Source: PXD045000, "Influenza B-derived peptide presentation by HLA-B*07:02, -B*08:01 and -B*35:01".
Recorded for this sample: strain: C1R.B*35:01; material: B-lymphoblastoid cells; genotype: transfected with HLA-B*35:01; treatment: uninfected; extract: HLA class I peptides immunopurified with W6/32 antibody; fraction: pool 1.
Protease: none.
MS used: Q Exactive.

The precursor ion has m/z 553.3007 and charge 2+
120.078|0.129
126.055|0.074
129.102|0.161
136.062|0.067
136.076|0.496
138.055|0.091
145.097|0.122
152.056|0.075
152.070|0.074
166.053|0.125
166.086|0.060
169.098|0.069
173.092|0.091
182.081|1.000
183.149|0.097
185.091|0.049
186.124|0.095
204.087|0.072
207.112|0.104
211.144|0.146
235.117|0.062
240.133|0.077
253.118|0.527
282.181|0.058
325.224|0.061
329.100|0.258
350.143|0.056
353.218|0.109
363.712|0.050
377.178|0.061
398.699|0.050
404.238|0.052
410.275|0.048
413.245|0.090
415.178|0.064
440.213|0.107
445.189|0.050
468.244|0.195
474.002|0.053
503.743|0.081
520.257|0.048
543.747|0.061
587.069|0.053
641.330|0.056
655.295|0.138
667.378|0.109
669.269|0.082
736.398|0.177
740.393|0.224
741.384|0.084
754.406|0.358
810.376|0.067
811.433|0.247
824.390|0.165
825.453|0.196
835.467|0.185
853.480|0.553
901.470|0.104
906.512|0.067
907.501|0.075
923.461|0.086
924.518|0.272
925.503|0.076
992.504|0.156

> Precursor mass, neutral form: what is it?
Result 1104.587 Da; calc: (m/z − 1.00728) × 2.

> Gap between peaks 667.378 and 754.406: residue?
With a residue mass of 87.032, serine (S) matches the gap of 87.028.

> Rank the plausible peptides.
IPKAEQSVAY
Confidence: 0.99

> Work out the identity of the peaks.
136.076: imm Y | 182.081: y1 | 183.149: a2 | 211.144: b2 | 253.118: y2 | 410.275: b4 | 641.330: internal PKAEQS | 667.378: b6 | 736.398: b7-H2O | 754.406: b7 | 835.467: b8-H2O | 853.480: b8 | 906.512: b9-H2O | 924.518: b9 | 992.504: y9

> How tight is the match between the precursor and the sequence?
The m/z calculates to 553.2980, so the error is +4.8 ppm.

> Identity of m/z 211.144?
m/z: 211.144 | Ion: b2 | Description: the first 2 residues (IP), charge 1+

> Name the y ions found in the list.
y1, y2 and y9.

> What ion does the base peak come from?
The peak at m/z 182.081 is assigned to y1, which represents the last residue (Y), charge 1+.